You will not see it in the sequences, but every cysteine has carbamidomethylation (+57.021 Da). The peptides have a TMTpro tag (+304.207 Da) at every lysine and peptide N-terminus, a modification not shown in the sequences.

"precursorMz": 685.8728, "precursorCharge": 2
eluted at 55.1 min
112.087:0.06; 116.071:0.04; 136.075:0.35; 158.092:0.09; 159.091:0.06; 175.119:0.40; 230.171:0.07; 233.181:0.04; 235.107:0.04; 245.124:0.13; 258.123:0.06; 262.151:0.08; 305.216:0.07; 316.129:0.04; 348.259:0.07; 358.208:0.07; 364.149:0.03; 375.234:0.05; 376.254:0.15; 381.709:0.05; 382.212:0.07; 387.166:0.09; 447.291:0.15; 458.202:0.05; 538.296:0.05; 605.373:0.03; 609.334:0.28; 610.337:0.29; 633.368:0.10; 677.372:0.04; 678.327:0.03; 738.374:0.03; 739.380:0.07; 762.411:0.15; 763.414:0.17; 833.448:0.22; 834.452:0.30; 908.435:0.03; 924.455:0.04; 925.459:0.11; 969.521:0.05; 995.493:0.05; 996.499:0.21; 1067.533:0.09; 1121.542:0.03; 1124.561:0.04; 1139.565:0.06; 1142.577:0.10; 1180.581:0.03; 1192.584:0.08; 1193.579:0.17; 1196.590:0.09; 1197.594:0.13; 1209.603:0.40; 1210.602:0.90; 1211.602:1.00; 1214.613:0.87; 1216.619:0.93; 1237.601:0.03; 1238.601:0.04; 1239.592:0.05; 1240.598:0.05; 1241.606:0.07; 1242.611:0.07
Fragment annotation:
175.119,y1 +R
262.151,y2 +S
375.234,y3 +L
538.296,y4 +Y
609.334,y5 +A
738.374,y6 +E
924.455,y7 +W
995.493,y8 +A
376.254,b1 +A
447.291,b2 +A
633.368,b3 +W
762.411,b4 +E
833.448,b5 +A
996.499,b6 +Y
158.092,y1-NH3
245.124,y2-NH3
358.208,y3-NH3
348.259,a1
605.373,a3
364.149,int. EAY
387.166,int. AWE
458.202,int. AWEA
112.087,Imm-R-NH3
136.075,Imm-Y
159.091,Imm-W
305.216,tag ion
Match: AAWEAYLSR [high, 99%]
Modified residues: only the fixed ones; Theoretical neutral mass: 1369.7315 Da; Mass error: -0.3 ppm; Matched intensity: 31%; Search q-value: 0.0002; From protein: Uridine 5'-monophosphate synthase (UMPS, P11172); Position in protein: 469-477; Measured neutral mass: 1369.731 Da

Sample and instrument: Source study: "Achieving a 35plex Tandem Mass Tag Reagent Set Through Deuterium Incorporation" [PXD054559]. The material is from Homo sapiens. Sample details: material: cells. Digestion of the proteins employed trypsin. Fragmentation method: HCD.